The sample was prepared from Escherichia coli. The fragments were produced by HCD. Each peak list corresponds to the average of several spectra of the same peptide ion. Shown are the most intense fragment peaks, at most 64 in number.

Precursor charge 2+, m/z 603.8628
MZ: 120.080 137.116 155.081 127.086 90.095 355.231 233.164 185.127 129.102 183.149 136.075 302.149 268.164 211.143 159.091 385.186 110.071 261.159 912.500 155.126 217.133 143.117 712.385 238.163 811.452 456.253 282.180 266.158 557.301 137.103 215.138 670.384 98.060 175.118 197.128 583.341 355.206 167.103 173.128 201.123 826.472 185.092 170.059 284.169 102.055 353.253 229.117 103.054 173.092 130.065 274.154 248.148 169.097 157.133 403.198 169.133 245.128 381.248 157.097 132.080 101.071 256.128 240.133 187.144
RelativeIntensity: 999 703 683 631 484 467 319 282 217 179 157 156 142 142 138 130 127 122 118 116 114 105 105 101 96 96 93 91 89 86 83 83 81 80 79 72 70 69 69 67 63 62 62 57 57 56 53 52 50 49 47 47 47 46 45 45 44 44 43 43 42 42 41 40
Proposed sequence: PLGIGVLTTAEK(+8)
Conf.: 0.90
Theoretical neutral mass: 1205.7111 Da
Explained intensity: 22%
Protein: Selenide, water dikinase (selD, P16456)
Protein positions: 179-190
Fragment matches: 102.06 is imm(E) | 137.12 is y(1)-H2O | 155.13 is y(1) | 183.15 is a(2) | 211.14 is b(2) | 266.16 is y(2)-H2O | 268.16 is b(3) | 284.17 is y(2) | 353.25 is a(4) | 355.21 is y(3) | 381.25 is b(4) | 456.25 is y(4) | 557.30 is y(5) | 670.38 is y(6) | 826.47 is y(8)